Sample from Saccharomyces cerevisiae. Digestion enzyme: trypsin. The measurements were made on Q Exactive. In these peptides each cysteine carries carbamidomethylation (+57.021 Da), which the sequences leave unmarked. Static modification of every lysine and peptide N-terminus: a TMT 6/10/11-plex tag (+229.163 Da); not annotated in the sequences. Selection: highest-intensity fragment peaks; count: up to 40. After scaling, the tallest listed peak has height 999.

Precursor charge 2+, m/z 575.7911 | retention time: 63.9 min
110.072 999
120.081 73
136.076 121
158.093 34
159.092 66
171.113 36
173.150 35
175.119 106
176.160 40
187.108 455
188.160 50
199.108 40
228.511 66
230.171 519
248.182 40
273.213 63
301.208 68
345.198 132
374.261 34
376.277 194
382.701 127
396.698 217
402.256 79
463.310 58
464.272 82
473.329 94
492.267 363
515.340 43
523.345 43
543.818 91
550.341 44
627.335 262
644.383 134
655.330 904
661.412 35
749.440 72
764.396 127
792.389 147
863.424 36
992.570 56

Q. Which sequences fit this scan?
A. DFYHATPA
Conf.: near certain
Not ruled out: none

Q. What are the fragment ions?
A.
187.108	y2
345.198	b1
492.267	b2
655.330	b3
792.389	b4
396.698	b4++
863.424	b5
464.272	a2
627.335	a3
764.396	a4
171.113	int. TP-CO
199.108	int. TP
110.072	Imm-H
120.081	Imm-F
136.076	Imm-Y
230.171	tag ion

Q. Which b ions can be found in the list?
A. b1, b2, b3, b4 and b5.

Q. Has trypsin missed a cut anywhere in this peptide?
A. None.